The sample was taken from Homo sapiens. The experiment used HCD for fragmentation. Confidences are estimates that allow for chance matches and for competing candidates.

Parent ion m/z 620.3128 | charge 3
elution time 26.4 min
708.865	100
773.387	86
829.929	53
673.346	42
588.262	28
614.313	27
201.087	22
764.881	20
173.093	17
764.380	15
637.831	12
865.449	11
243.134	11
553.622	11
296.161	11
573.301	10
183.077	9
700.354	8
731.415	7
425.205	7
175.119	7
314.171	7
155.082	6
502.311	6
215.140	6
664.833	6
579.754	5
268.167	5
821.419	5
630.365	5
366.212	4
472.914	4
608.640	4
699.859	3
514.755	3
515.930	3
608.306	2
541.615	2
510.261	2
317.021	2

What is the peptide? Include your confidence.
EALEAAEREETQQKVQ - near certain, 99%

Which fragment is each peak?
y(4) at 502.311 | y(5) at 630.365 | y(6) at 731.415 | y(6)++ at 366.212 | y(9)++ at 573.301 | y(10)++ at 637.831 | y(11)++ at 673.346 | y(12)++ at 708.865 | y(13)++ at 773.387 | y(13)+++ at 515.930 | y(14)++ at 829.929 | y(14)+++ at 553.622 | y(15)++ at 865.449 | b(2) at 201.087 | b(3) at 314.171 | y(11)-NH3++ at 664.833 | y(12)-H2O++ at 699.859 | y(12)-NH3++ at 700.354 | y(13)-H2O++ at 764.380 | y(13)-NH3++ at 764.881 | y(14)-NH3++ at 821.419 | b(2)-H2O at 183.077 | b(3)-H2O at 296.161 | b(4)-H2O at 425.205 | a(2) at 173.093 | precursor-H2O+++ at 614.313